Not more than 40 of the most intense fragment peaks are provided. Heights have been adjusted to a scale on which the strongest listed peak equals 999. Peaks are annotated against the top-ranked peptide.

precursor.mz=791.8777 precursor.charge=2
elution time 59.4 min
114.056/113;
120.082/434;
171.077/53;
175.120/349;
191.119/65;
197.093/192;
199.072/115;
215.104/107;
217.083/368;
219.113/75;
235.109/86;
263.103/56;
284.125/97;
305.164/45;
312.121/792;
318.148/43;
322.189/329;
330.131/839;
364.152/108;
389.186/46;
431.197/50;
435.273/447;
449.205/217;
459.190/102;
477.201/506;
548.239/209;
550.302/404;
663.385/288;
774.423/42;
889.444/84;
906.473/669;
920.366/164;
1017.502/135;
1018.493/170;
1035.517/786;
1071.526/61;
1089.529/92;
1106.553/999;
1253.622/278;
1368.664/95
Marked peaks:
1106.55: y9
330.13: b3
312.12: b3-H2O
1035.52: y8
906.47: y7
477.20: b4
435.27: y3
120.08: immonium F
550.30: y4
217.08: int TD
175.12: y1
322.19: y2
663.39: y5
1253.62: y10
449.21: a4
548.24: b5
197.09: b2-H2O
1018.49: y8-NH3
920.37: b8
1017.50: y8-H2O
199.07: int TD-H2O
114.06: b1
364.15: int TDF
215.10: b2
459.19: b4-H2O
1089.53: y9-NH3
235.11: int DF-CO
889.44: y7-NH3
219.11: int FA
191.12: int FA-CO
263.10: int DF
305.16: y2-NH3
774.42: y6-H2O
Putative peptide: [Acetyl]-ATDFAENELDLFR
Reliability: high, 99%
Modified residues: acetylation on the N-terminus | Cleavages seen: 11 of 12 | Protein match: Non-structural maintenance of chromosomes element 1 homolog (NSMCE1, Q8WV22) | Position in protein: 98-110 | Observed mass: 1581.741 Da | Residues whose order the peaks leave open: N7-E8

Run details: This one is from Homo sapiens. Fragmentation was done with HCD.